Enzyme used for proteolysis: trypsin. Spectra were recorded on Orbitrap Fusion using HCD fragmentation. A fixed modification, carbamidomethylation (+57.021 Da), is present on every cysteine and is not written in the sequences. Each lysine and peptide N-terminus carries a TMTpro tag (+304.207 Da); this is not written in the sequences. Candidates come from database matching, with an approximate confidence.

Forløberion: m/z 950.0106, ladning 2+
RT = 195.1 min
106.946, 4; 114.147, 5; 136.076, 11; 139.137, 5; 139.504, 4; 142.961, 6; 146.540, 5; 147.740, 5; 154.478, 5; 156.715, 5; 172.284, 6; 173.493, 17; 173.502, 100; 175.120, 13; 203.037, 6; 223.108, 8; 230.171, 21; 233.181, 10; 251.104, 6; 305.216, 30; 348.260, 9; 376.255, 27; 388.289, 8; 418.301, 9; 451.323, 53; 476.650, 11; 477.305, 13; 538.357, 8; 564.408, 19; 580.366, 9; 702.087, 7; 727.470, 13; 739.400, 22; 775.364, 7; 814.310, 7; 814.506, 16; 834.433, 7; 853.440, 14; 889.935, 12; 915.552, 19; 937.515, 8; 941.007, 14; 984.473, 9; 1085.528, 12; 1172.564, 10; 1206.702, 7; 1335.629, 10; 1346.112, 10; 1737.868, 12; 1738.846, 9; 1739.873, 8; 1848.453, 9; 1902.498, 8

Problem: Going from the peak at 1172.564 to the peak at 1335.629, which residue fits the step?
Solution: Gap: 163.065 | Match: tyrosine (Y) | Residue mass: 163.063

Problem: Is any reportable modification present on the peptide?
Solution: No, none to report.

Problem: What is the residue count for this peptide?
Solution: 11 amino acid residues.

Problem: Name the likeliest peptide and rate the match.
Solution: ATFDNMTSYLK (0.99)

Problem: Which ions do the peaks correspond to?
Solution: {"136.076": "Imm-Y", "305.216": "whole tag", "348.260": "a1", "376.255": "b1", "451.323": "y1", "477.305": "b2", "564.408": "y2", "727.470": "y3", "739.400": "b4", "814.506": "y4", "853.440": "b5", "915.552": "y5", "941.007": "precursor-H2O++", "984.473": "b6", "1085.528": "b7", "1172.564": "b8", "1335.629": "b9"}

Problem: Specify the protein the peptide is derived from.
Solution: tRNA (guanine-N(7)-)-methyltransferase non-catalytic subunit WDR4 (Wdr4, Q9EP82), residues 365 to 375.